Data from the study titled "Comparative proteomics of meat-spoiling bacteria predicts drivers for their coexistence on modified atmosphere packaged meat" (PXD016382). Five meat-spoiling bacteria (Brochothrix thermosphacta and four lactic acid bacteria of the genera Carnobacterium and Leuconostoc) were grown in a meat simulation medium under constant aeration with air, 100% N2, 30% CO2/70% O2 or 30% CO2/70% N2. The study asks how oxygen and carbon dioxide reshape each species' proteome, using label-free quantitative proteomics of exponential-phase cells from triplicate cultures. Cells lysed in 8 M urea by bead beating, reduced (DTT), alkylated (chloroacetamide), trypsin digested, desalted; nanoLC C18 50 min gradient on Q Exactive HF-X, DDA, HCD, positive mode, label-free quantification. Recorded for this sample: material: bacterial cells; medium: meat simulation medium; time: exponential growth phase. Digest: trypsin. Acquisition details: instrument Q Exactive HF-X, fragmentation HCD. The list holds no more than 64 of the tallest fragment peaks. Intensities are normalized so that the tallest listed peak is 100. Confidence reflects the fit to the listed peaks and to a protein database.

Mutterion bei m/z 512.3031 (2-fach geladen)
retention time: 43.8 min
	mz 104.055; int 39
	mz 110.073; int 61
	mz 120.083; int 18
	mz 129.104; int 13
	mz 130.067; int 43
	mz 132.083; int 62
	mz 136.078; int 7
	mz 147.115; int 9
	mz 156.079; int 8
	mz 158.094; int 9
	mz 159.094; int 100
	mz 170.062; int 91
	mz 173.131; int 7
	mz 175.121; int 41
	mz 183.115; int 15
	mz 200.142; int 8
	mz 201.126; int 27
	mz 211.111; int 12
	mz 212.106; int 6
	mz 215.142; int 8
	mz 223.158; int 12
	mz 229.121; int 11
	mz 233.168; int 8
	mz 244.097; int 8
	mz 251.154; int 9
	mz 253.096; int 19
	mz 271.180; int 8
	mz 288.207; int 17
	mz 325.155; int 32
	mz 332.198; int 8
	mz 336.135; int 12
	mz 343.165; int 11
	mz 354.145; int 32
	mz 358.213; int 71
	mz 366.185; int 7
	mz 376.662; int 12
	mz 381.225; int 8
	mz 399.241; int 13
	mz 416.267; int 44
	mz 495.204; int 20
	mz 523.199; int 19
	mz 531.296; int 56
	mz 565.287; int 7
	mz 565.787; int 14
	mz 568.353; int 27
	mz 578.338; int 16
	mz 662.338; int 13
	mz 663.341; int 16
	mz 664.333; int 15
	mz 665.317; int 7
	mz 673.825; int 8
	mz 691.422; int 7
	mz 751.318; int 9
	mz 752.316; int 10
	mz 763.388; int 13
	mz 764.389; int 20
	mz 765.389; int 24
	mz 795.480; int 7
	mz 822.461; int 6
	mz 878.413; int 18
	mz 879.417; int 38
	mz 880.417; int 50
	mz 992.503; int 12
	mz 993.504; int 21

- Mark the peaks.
  147.115 is y1 +K, 358.213 is y3 +PN, 568.353 is y5 +PI, 795.480 is y7 +NL, 229.121 is b2 +EV, 343.165 is b3 +N, 129.104 is y1-H2O, 211.111 is b2-H2O, 325.155 is b3-H2O, 201.126 is a2

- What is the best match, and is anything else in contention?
  EVNLPIPNK
Certainty: confident
Alternative assignments: none in contention
Probably co-isolated: SDMIFVGQK (2+, m/z 512.77): 332.198 is y3, 578.338 is y5, 691.422 is y6, 822.461 is y7, 878.413 is b8